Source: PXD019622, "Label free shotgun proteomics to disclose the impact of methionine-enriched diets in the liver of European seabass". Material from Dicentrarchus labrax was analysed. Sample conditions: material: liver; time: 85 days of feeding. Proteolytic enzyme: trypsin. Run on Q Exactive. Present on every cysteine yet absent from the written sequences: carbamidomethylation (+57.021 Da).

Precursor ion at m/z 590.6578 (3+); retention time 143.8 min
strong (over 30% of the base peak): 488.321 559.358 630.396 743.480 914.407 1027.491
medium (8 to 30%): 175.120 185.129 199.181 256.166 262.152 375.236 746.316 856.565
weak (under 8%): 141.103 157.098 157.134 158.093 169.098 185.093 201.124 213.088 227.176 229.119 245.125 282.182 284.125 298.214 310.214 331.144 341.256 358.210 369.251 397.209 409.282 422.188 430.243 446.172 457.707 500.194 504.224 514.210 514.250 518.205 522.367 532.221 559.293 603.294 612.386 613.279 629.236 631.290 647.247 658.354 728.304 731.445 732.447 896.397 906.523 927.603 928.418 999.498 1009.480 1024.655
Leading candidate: VGGSCGIDPALIAAIISR
Estimated probability: 0.99
Other possibilities: n/a
Modifications: only the fixed ones; Formula: C76H132N22O24S; Monoisotopic mass: 1768.9506 Da; Matched intensity: 90%; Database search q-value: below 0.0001; Observed mass: 1768.952 Da
Labelled peaks:
175.120 y1
262.152 y2
375.236 y3
488.321 y4
559.358 y5
630.396 y6
743.480 y7
856.565 y8
927.603 y9
1024.655 y10
157.098 b2
518.205 b6
631.290 b7
746.316 b8
914.407 b10
1027.491 b11
158.093 y1-NH3
245.125 y2-NH3
358.210 y3-NH3
612.386 y6-H2O
500.194 b6-H2O
613.279 b7-H2O
728.304 b8-H2O
896.397 b10-H2O
1009.480 b11-H2O
603.294 a7
999.498 a11
141.103 internal-PA-CO
157.134 internal-AL-CO
169.098 internal-PA
185.093 internal-DP-CO
185.129 internal-AL
199.181 internal-LI-CO
201.124 internal-IS
213.088 internal-DP
227.176 internal-LI
229.119 internal-ID
256.166 internal-IAA
282.182 internal-PAL
284.125 internal-DPA
298.214 internal-ALI
331.144 internal-CGI
369.251 internal-ALIA
397.209 internal-IDPA
446.172 internal-CGID